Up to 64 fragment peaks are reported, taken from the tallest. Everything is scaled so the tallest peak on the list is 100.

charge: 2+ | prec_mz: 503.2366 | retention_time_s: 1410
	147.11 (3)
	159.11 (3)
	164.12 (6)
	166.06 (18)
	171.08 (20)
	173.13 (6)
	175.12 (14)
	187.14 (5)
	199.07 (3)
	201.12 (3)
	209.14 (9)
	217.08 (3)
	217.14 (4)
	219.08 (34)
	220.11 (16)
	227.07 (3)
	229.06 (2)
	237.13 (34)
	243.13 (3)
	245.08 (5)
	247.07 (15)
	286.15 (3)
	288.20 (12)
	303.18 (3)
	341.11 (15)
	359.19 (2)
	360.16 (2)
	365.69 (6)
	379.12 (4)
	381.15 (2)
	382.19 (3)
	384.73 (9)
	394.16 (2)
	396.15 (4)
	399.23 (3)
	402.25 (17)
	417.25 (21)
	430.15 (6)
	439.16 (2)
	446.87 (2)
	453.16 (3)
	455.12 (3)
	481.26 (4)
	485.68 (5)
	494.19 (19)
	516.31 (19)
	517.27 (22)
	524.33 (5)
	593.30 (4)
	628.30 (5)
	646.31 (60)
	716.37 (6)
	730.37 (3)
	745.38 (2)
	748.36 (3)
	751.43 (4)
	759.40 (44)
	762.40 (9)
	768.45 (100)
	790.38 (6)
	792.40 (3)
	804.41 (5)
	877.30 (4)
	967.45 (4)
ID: DMIEDVQR
Est. probability: 0.99
PTMs: none
Calculated monoisotopic mass: 1004.4597 Da
Explained intensity: 33%
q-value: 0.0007
From protein: Vacuolar-sorting protein BRO1 (BRO1, F4HXZ1)
Protein's organism: Arabidopsis thaliana
Observed mass: 1004.459 Da
Assigned peaks: y1 175.12 | a2 219.08 | b2-18 229.06 | b2 247.07 | y2-17 286.15 | y2 303.18 | b3 360.16 | y3 402.25 | y4 517.27 | y5-18 628.30 | y5 646.31 | y6 759.40

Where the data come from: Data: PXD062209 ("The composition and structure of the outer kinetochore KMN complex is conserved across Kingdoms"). Origin (species): Arabidopsis thaliana. Sample conditions: material: cell suspension culture; extract: GSrhino affinity purification, on-bead digest. The sample was digested using trypsin. Spectra were acquired on Q Exactive.